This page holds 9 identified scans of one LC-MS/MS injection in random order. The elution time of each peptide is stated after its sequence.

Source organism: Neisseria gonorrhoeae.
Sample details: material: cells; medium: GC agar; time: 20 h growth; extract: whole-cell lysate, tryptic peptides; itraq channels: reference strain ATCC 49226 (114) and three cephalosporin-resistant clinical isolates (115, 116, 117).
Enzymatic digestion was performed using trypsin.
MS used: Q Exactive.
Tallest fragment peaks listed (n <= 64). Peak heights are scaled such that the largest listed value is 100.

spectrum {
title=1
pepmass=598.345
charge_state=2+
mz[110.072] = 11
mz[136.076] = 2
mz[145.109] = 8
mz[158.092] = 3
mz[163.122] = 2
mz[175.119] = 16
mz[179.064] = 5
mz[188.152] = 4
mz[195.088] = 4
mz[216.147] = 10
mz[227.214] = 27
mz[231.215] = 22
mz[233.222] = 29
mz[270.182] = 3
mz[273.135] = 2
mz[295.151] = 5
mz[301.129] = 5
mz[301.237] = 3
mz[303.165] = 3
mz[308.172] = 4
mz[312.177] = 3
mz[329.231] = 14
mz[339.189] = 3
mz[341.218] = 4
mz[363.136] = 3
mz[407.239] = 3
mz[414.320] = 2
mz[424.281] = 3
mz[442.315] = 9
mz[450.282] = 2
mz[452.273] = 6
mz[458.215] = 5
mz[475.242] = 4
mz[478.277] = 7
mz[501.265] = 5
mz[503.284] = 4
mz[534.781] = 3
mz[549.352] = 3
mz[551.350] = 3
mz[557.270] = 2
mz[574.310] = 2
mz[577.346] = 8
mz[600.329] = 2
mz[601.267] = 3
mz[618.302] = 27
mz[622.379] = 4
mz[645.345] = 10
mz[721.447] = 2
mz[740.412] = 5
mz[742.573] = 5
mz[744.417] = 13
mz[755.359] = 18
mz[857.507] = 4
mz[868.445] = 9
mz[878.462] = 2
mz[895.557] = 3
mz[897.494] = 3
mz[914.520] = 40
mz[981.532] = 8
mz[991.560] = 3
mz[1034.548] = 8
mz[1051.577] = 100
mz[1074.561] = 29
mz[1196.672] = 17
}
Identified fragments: y1 +R at 175.119, y2 +H at 312.177, y3 +Y at 475.242, y4 +V at 574.310, y5 +A at 645.345, y6 +V at 744.417, y7 +I at 857.507, y8 +G at 914.520, b2 +[iTRAQ4plex]-HG at 339.189, b3 +I at 452.273, b5 +VA at 622.379, b6 +V at 721.447, y1-NH3 at 158.092, y2-NH3 at 295.151, y3-NH3 at 458.215, y8-NH3 at 897.494, a3 at 424.281, int. GIV at 270.182, int. GIVA at 341.218, Imm-H at 110.072, Imm-Y at 136.076, cleaved tag at 145.109
Leading candidate: [iTRAQ4plex]-HGIVAVYHR
Reliability: confident
tR = 27.9 min

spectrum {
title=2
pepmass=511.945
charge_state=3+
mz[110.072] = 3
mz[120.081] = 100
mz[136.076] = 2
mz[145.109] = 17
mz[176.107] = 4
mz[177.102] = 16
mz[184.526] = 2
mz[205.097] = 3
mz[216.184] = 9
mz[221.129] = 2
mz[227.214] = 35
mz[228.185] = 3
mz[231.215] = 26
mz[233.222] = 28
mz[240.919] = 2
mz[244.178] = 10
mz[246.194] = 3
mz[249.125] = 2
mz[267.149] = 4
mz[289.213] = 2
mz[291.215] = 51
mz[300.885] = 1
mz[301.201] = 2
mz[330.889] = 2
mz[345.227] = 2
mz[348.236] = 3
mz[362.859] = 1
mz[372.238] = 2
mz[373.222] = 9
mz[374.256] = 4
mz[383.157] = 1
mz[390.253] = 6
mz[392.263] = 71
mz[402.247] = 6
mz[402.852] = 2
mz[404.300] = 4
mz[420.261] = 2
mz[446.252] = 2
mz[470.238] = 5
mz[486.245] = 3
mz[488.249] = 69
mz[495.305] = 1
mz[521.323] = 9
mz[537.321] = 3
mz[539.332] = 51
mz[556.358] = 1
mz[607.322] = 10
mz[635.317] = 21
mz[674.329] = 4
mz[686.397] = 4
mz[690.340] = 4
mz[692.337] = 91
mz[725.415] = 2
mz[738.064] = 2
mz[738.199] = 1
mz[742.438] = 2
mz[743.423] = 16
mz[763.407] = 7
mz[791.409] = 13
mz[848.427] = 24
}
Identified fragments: y1 +K[iTRAQ4plex] at 291.215, y2 +T at 392.263, y3 +F at 539.332, y4 +F at 686.397, y5 +G at 743.423, b1 +[iTRAQ4plex]-V at 244.178, b2 +E at 373.222, b3 +D at 488.249, b4 +F at 635.317, b5 +G at 692.337, b6 +V at 791.409, b7 +G at 848.427, y2-H2O at 374.256, y3-H2O at 521.323, y5-H2O at 725.415, b3-H2O at 470.238, b5-H2O at 674.329, a1 at 216.184, a2 at 345.227, a4 at 607.322, a6 at 763.407, int. FG-CO at 177.102, int. FG at 205.097, int. FT-CO at 221.129, int. FT at 249.125, Imm-F at 120.081, cleaved tag at 145.109
Leading candidate: [iTRAQ4plex]-VEDFGVGFFTK[iTRAQ4plex]
Reliability: confident
tR = 83.1 min

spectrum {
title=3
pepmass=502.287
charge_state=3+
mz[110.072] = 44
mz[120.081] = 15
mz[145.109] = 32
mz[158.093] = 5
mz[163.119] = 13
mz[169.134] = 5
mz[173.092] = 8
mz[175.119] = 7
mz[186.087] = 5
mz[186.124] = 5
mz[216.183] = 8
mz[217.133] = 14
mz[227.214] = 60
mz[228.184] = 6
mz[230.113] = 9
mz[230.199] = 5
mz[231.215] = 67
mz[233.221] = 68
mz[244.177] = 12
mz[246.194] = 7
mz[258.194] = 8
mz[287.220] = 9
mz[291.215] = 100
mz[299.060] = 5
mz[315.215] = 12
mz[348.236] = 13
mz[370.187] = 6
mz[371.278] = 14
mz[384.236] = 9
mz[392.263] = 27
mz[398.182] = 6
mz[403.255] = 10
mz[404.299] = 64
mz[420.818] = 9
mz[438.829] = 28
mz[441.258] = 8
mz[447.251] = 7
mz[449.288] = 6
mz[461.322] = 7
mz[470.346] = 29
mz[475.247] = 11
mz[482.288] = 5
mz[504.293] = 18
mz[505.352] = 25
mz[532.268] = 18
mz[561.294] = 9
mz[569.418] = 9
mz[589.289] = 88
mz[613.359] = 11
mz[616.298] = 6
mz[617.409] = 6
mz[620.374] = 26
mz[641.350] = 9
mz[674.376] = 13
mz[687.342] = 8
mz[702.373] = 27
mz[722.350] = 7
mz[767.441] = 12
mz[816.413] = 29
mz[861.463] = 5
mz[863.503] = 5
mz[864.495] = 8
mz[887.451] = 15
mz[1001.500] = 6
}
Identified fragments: y1 +K[iTRAQ4plex] at 291.215, y2 +T at 392.263, y3 +L at 505.352, y4 +D at 620.374, y5 +F at 767.441, y6 +P at 864.495, b1 +[iTRAQ4plex]-V at 244.177, b3 +PY at 504.293, b4 +H at 641.350, a1 at 216.183, a4 at 613.359, int. PYH at 398.182, Imm-H at 110.072, Imm-F at 120.081, cleaved tag at 145.109
Leading candidate: [iTRAQ4plex]-VPYHPFDLTK[iTRAQ4plex]
Reliability: confident
Probable second peptide in the scan: [iTRAQ4plex]-GLC[Carbamidomethyl]GGLNANVLK[iTRAQ4plex] (3+, m/z 501.96): b2 at 315.215, y2 at 404.299, b3 at 475.247, b4 at 532.268, b5 at 589.289, y4 at 617.409, b6 at 702.373, b7 at 816.413, b8 at 887.451, b9 at 1001.500
tR = 56.1 min

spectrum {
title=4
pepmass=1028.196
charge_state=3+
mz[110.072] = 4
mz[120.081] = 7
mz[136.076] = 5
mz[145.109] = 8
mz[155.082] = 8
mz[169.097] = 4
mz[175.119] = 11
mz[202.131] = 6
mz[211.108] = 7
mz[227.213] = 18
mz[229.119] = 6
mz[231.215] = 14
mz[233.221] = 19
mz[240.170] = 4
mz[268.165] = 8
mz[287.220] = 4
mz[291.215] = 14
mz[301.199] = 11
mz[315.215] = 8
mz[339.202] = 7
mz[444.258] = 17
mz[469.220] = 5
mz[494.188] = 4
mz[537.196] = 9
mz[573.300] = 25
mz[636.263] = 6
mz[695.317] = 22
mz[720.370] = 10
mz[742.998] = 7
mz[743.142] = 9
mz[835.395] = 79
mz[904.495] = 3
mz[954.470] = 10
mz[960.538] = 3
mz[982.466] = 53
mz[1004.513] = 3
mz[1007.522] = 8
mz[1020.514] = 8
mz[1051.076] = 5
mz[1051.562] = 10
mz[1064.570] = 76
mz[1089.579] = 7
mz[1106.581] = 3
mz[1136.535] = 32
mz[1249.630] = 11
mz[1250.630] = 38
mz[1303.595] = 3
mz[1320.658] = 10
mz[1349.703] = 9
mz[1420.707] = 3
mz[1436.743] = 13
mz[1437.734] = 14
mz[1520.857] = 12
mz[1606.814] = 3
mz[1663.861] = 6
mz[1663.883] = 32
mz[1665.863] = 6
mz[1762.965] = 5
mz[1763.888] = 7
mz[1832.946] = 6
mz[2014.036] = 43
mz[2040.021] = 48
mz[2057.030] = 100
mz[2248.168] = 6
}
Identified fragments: y1 +R at 175.119, y3 +MY at 469.220, y5 +PE at 695.317, y7 +PK[iTRAQ4plex] at 1064.570, y9 +GE at 1250.630, y10 +V at 1349.703, y11 +S at 1436.743, y14 +GGL at 1663.861, y19++ at 1051.076, y20 +F at 2248.168, b1 +[iTRAQ4plex]-G at 202.131, b2 +L at 315.215, b3 +E at 444.258, b4 +E at 573.300, b5 +F at 720.370, b6 +D at 835.395, b7 +F at 982.466, b9 +PG at 1136.535, b10 +L at 1249.630, b11 +A at 1320.658, b17 at 1832.946, a2 at 287.220, a7 at 954.470, int. PG at 155.082, int. PGL at 268.165, int. PGLA at 339.202, Imm-F at 120.081, Imm-Y at 136.076, cleaved tag at 145.109, y11 13C at 1437.734
Leading candidate: [iTRAQ4plex]-GLEEFDFPGLAVGGLSVGEPK[iTRAQ4plex]PEMYR
Reliability: confident
tR = 98.7 min

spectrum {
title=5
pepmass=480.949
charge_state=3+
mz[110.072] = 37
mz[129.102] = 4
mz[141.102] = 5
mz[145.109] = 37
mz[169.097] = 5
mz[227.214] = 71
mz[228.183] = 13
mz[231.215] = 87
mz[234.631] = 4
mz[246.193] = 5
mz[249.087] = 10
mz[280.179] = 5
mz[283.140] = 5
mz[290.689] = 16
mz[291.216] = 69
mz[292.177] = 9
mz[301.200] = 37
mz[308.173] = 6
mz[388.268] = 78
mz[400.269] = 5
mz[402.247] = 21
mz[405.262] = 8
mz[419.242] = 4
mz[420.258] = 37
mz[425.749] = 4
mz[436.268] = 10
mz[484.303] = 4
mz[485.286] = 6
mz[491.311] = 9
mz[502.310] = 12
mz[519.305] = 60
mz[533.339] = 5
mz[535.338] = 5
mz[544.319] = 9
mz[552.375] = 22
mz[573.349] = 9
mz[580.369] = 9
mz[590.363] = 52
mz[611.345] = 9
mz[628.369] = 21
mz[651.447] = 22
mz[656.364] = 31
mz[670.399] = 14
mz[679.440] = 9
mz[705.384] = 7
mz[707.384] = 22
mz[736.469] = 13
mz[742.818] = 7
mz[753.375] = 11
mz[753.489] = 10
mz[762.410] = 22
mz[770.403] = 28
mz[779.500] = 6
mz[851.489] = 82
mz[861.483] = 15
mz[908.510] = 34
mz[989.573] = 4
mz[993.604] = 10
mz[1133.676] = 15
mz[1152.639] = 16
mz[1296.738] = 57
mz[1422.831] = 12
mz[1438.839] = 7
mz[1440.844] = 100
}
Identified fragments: y1 +K[iTRAQ4plex] at 291.216, y2 +E at 420.258, y3 +I at 533.339, y4 +G at 590.363, y5 +D at 705.384, y6 +G at 762.410, y7 +V at 861.483, y8 +K[iTRAQ4plex] at 1133.676, b1 +[iTRAQ4plex]-Y at 308.173, b2 +K[iTRAQ4plex] at 580.369, b2++ at 290.689, b3 +V at 679.440, b4 +G at 736.469, b5 +D at 851.489, b6 +G at 908.510, y2-H2O at 402.247, a1 at 280.179, a2 at 552.375, a3 at 651.447, precursor at 1440.844, int. K[iTRAQ4plex]VGD at 544.319, cleaved tag at 145.109
Leading candidate: [iTRAQ4plex]-YK[iTRAQ4plex]VGDGIEK[iTRAQ4plex]
Reliability: fairly confident
Probable second peptide in the scan: [iTRAQ4plex]-FLNHNPANPK[iTRAQ4plex] (3+, m/z 480.61): y2 at 388.268, b2 at 405.262, y3 at 502.310, b3 at 519.305, y4 at 573.349, b4 at 656.364, y5 at 670.399, b5 at 770.403
tR = 33.5 min

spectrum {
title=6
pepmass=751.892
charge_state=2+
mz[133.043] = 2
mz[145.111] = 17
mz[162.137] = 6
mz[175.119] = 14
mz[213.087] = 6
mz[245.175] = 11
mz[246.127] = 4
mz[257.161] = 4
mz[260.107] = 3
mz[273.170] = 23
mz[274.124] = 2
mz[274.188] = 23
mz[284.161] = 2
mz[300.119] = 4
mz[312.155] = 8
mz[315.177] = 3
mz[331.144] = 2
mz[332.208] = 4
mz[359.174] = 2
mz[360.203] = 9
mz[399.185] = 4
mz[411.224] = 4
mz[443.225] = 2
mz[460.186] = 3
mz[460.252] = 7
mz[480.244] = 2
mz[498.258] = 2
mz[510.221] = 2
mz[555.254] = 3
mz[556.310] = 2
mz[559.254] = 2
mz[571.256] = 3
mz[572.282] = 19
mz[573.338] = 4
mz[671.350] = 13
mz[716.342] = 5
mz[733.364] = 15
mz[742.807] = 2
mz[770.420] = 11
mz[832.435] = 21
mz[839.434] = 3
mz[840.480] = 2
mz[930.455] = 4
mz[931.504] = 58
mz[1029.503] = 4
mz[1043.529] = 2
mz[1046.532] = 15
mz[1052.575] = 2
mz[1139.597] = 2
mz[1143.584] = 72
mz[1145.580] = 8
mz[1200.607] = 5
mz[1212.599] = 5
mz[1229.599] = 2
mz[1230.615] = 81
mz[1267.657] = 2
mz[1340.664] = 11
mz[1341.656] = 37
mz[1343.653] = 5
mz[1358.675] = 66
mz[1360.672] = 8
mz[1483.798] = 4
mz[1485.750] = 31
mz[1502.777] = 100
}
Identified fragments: y1 +R at 175.119, y2 +V at 274.188, y4 +GE at 460.252, y5 +I at 573.338, y6 +C[Carbamidomethyl] at 733.364, y7 +V at 832.435, y8 +V at 931.504, y9 +D at 1046.532, y10 +P at 1143.584, y11 +S at 1230.615, b1 +[iTRAQ4plex]-Q at 273.170, b2 +S at 360.203, b4 +PD at 572.282, b5 +V at 671.350, b6 +V at 770.420, b7 +C[Carbamidomethyl] at 930.455, b8 +I at 1043.529, b10 +GE at 1229.599, y2-NH3 at 257.161, y4-NH3 at 443.225, y5-NH3 at 556.310, y6-NH3 at 716.342, y9-NH3 at 1029.503, y11-H2O at 1212.599, b4-NH3 at 555.254, a1 at 245.175, a2 at 332.208, precursor at 1502.777, int. PD at 213.087, int. C[Carbamidomethyl]I-CO at 246.127, int. VC[Carbamidomethyl] at 260.107, int. C[Carbamidomethyl]I at 274.124, int. SPD at 300.119, int. PDV at 312.155, int. C[Carbamidomethyl]IG at 331.144, int. VVC[Carbamidomethyl] at 359.174, int. SPDV at 399.185, int. PDVV at 411.224, int. C[Carbamidomethyl]IGE at 460.186, int. PDVVC[Carbamidomethyl] at 571.256, Imm-C(cam) at 133.043, cleaved tag at 145.111
Leading candidate: [iTRAQ4plex]-QSPDVVC[Carbamidomethyl]IGEVR
Reliability: confident
tR = 50.8 min

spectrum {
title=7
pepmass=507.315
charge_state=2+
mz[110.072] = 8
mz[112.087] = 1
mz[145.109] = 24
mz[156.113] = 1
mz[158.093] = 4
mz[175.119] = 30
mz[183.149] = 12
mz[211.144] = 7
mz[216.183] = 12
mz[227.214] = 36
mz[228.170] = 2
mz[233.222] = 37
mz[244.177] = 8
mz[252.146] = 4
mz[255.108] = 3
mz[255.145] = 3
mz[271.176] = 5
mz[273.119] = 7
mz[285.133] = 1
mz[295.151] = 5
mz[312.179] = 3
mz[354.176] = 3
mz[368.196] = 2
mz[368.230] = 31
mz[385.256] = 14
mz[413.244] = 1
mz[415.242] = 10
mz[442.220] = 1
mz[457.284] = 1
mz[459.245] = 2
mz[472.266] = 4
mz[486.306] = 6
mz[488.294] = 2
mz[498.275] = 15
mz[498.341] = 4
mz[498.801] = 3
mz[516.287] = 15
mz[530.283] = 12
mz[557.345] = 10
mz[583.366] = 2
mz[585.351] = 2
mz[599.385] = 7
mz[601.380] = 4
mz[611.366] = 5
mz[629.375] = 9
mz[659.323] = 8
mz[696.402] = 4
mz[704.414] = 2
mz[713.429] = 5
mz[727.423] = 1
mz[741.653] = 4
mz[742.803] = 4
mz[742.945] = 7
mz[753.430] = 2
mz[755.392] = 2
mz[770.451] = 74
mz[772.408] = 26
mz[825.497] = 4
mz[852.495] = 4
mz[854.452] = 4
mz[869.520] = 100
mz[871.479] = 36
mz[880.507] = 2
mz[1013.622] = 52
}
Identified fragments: y1 +R at 175.119, y3 +PI at 385.256, y4 +L at 498.341, y5 +T at 599.385, y6 +N at 713.429, y7 +G at 770.451, b1 +[iTRAQ4plex]-V at 244.177, b3 +GN at 415.242, b4 +T at 516.287, b5 +L at 629.375, y1-NH3 at 158.093, y2-NH3 at 271.176, y3-NH3 at 368.230, y6-NH3 at 696.402, y7-NH3 at 753.430, b4-H2O at 498.275, b5-H2O at 611.366, a1 at 216.183, a4 at 488.294, a5 at 601.380, precursor-NH3++ at 498.801, precursor at 1013.622, int. GNT-H2O at 255.108, int. GNT at 273.119, Imm-R-NH3 at 112.087, cleaved tag at 145.109
Leading candidate: [iTRAQ4plex]-VGNTLPIR
Reliability: confident
Probable second peptide in the scan: [iTRAQ4plex]-VLEAFHR (2+, m/z 508.29): y2 at 312.179, y3 at 459.245, b3 at 486.306, y4 at 530.283, b4 at 557.345, y5 at 659.323, y6 at 772.408
tR = 41.1 min

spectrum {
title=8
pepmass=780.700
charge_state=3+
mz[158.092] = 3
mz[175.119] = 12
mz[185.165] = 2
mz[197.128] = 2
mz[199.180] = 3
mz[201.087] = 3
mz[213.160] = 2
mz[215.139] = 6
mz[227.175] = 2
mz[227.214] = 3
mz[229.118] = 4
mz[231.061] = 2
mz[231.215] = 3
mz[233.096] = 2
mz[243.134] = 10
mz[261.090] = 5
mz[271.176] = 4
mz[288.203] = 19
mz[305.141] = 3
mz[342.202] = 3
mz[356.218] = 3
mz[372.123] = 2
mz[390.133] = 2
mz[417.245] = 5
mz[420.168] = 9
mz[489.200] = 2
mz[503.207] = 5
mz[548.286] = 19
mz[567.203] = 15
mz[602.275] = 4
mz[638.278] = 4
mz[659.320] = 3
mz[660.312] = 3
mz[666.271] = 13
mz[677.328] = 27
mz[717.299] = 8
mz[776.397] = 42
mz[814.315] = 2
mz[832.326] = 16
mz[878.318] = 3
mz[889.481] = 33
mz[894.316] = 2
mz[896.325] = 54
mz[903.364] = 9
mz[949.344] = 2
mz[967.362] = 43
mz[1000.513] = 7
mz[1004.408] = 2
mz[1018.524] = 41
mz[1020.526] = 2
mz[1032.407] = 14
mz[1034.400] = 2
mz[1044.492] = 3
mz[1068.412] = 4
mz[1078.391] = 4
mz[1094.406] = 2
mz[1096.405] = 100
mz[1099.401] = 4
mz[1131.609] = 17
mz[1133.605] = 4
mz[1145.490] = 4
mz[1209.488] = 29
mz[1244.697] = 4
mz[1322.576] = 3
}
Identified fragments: y1 +R at 175.119, y2 +I at 288.203, y3 +E at 417.245, y4 +M at 548.286, y5 +E at 677.328, y6 +V at 776.397, y7 +L at 889.481, y8 +E at 1018.524, y9 +L at 1131.609, y10 +L at 1244.697, b1 +[iTRAQ4plex]-C[Carbamidomethyl] at 305.141, b2 +D at 420.168, b3 +M[Oxidation] at 567.203, b4 +V at 666.271, b6 +DD at 896.325, b7 +A at 967.362, b8 +E at 1096.405, b9 +L at 1209.488, b10 +L at 1322.576, y1-NH3 at 158.092, y2-NH3 at 271.176, y5-H2O at 659.320, y8-H2O at 1000.513, b3-CH4SO at 503.207, b4-CH4SO at 602.275, b5-CH4SO at 717.299, b6-CH4SO at 832.326, b6-H2O at 878.318, b7-CH4SO at 903.364, b7-H2O at 949.344, b8-CH4SO at 1032.407, b8-H2O at 1078.391, b9-CH4SO at 1145.490, a4 at 638.278, a8 at 1068.412, int. LV-CO at 185.165, int. LL-CO at 199.180, int. AE at 201.087, int. LV at 213.160, int. EL-CO at 215.139, int. LL at 227.175, int. VE at 229.118, int. DD at 231.061, int. EM-CO at 233.096, int. EL at 243.134, int. EM at 261.090, int. ELV at 342.202, int. ELL at 356.218, int. EME-H2O at 372.123, int. EME at 390.133, int. VEME at 489.200
Leading candidate: [iTRAQ4plex]-C[Carbamidomethyl]DM[Oxidation]VDDAELLELVEMEIR
Reliability: confident
tR = 113.5 min

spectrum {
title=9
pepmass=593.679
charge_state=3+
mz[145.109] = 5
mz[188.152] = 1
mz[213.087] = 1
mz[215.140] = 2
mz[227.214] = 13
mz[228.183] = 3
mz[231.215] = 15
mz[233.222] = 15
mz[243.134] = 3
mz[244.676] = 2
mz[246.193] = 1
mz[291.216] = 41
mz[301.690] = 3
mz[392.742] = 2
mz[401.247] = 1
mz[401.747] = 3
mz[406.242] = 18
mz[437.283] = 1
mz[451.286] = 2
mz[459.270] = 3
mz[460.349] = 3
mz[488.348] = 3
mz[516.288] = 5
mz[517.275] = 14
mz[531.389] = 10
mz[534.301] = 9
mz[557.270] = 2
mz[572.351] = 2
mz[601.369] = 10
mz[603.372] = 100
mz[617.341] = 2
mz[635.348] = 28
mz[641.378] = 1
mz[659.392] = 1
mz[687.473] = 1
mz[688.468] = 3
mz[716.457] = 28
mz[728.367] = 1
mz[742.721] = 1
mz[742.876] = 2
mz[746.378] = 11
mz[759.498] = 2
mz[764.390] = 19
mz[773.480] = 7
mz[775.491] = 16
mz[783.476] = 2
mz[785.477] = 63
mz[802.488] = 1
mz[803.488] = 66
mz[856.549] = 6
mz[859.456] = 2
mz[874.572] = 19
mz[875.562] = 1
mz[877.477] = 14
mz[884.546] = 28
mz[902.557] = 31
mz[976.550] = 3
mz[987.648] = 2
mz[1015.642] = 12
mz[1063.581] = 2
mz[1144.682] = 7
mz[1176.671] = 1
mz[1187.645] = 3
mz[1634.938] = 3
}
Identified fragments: y1 +K[iTRAQ4plex] at 291.216, y2 +D at 406.242, y3 +Q at 534.301, y4 +T at 635.348, y5 +E at 764.390, y6 +L at 877.477, y7 +V at 976.550, y8 +S at 1063.581, y9 +I at 1176.671, b2 +[iTRAQ4plex]-AK[iTRAQ4plex] at 488.348, b2++ at 244.676, b3 +D at 603.372, b4 +I at 716.457, b5 +S at 803.488, b6 +V at 902.557, b7 +L at 1015.642, b8 +E at 1144.682, y3-H2O at 516.288, y3-NH3 at 517.275, y4-H2O at 617.341, y5-H2O at 746.378, b5-H2O at 785.477, b6-H2O at 884.546, a1 at 188.152, a2 at 460.349, a5 at 775.491, a7 at 987.648, int. LE-CO at 215.140, int. LE at 243.134, cleaved tag at 145.109
Leading candidate: [iTRAQ4plex]-AK[iTRAQ4plex]DISVLETQDK[iTRAQ4plex]
Reliability: confident
tR = 41.6 min